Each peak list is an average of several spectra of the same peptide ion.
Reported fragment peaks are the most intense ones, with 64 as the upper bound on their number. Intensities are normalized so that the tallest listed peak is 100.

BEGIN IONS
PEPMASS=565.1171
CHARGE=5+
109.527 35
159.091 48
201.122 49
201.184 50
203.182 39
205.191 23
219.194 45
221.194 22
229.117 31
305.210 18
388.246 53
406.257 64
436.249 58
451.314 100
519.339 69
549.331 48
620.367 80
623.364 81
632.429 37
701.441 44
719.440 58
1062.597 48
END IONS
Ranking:
* [iTRAQ8plex]-MLAVLEQNILWVNPDC[Carbamidomethyl]GLK[iTRAQ8plex] | fairly high
Mods: an iTRAQ 8-plex tag on the N-terminus, carbamidomethylation on C16 and an iTRAQ 8-plex tag on K19
Theoretical neutral mass: 2820.5492 Da
Share of listed intensity explained: 37%
Bonds covered: 5 of 18
Residues the ladder does not order: L5-L18
Labelled peaks:
ion	m/z
imm W	159.091
whole tag	305.210
b1	436.249
y1	451.314
b2	549.331
b3	620.367
b4	719.440

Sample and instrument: Sample origin: Arabidopsis thaliana. MS/MS fragmentation: HCD.